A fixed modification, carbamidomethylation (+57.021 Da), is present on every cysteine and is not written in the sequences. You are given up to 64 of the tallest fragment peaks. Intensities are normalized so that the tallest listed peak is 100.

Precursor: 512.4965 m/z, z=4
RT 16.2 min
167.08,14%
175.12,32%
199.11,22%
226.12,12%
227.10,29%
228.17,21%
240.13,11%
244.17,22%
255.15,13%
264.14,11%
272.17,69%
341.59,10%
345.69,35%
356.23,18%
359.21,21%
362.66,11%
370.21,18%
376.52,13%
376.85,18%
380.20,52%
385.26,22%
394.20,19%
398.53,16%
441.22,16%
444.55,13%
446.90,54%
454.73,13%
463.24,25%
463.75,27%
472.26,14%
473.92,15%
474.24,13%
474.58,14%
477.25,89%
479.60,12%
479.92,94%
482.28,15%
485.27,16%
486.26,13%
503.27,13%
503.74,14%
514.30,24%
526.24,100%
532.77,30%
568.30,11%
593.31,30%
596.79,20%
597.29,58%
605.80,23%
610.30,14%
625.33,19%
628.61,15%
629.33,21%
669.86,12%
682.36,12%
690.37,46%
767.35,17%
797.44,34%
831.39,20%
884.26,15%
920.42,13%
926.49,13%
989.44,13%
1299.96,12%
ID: KQGGGDHQIHSASDDEIPR, probability 90%
Mods: none | Calculated mass: 2045.9515 Da | Error: +2.6 ppm | Matched intensity: 16%
Peak labels: y2 = 272.17, y1 = 175.12, y4 = 514.30, y3 = 385.26, y5 = 629.33, y7 = 831.39, b15^2 = 767.35, y2-17 = 255.15, y9 = 989.44, b2-17 = 240.13

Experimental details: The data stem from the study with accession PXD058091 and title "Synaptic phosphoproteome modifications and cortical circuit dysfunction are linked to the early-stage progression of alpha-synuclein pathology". Organism: Mus musculus. Sample conditions: strain: C57; material: sensorimotor cortex homogenate; treatment: alpha-synuclein preformed fibrils; time: 3 months post-injection; extract: phosphopeptide enrichment (PolyMAC). Proteolytic enzyme: trypsin. Instrument = Orbitrap Fusion Lumos; fragmentation = HCD.